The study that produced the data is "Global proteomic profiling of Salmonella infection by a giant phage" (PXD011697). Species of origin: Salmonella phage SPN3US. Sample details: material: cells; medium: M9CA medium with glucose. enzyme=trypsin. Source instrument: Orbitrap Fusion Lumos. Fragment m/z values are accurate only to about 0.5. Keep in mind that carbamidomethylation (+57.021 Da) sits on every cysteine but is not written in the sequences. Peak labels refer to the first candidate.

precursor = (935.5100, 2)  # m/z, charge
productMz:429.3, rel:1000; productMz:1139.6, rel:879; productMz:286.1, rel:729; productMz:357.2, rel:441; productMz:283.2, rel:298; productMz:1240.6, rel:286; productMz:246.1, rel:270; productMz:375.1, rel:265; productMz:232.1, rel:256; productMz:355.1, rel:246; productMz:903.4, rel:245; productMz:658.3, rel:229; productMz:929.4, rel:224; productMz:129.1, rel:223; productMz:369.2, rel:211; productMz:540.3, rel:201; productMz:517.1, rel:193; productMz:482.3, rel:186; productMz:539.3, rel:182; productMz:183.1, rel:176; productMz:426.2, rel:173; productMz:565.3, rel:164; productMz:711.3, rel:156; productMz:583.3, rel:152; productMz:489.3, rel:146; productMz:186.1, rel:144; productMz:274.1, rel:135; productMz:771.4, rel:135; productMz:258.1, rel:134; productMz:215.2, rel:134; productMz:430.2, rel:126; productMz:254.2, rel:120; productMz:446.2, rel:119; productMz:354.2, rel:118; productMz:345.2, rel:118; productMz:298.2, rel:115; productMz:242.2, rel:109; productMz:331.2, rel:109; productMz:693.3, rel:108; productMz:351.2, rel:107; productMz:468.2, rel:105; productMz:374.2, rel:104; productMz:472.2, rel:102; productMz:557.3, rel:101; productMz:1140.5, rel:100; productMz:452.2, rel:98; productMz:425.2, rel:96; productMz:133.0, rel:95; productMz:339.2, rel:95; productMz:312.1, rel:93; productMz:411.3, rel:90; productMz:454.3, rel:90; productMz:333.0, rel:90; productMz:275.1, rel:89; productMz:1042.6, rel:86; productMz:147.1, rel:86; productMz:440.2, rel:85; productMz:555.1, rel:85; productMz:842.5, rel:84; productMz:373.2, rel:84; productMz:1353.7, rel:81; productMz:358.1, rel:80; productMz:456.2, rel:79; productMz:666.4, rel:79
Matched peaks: 147.1 y1 | 258.1 a3 or y2-17 | 275.1 y2 | 286.1 b3 | 357.2 b4 | 358.1 b4 13C | 411.3 y4-18 | 429.3 y4 | 430.2 y4 13C | 456.2 y9-18^2 | 517.1 b5 | 539.3 y5-18 | 540.3 y5-17 | 557.3 y5 | 658.3 y6 | 771.4 y7 | 842.5 y8 | 929.4 y9 | 1042.6 y10 | 1139.6 y11 | 1140.5 y11 13C | 1240.6 y12 | 1353.7 y13
Top candidate: N[Deamidated]GLACITPISALTQPGKK, 95%
Calculated monoisotopic mass: 1869.0030 Da; Precursor error: +1.3 ppm; Share of listed intensity explained: 49%; Order not shown by the fragments: N1-L3, P15-G16